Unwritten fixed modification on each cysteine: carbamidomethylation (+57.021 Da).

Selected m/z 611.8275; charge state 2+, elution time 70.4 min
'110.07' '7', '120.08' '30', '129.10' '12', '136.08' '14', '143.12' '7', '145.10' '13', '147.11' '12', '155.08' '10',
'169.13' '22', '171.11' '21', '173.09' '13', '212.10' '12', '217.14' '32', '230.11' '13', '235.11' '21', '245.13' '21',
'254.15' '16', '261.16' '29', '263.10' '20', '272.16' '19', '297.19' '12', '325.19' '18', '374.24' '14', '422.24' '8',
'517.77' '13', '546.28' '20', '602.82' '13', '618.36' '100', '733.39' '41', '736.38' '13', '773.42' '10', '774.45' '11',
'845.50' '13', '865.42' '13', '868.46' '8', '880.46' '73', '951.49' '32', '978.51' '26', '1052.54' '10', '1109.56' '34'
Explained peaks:
y1 +K: 147.11
y3 +GG: 261.16
y4 +L: 374.24
y6 +PF: 618.36
y7 +D: 733.39
y8 +F: 880.46
y9 +A: 951.49
y10 +T: 1052.54
y11 +G: 1109.56
b2 +LG: 171.11
b3 +T: 272.16
y1-H2O: 129.10
y10-H2O++: 517.77
y11-H2O++: 546.28
b3-H2O: 254.15
b4-H2O: 325.19
a2: 143.12
parent-H2O++: 602.82
TA-CO internal: 145.10
TA-H2O internal: 155.08
TA internal: 173.09
GTA-H2O internal: 212.10
GTA internal: 230.11
FD-CO internal: 235.11
FD internal: 263.10
F immonium: 120.08
Match: LGTAFDPFLGGK (confidence 99%)
Mods: none; Error: +0.9 ppm; Intensity explained: 74%; Protein's organism: Mus musculus; Peptide ends: one end was not made by the enzyme

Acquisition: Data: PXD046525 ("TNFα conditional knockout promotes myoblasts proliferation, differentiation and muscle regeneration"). The sample is from Mus musculus. The sample: material: primary myoblasts; genotype: floxed control (Tnf flox); time: 2 days differentiation; extract: cytoplasmic protein fraction. Digestion: trypsin. Mass spectrometer: Orbitrap Exploris 480. Fragmentation method: HCD.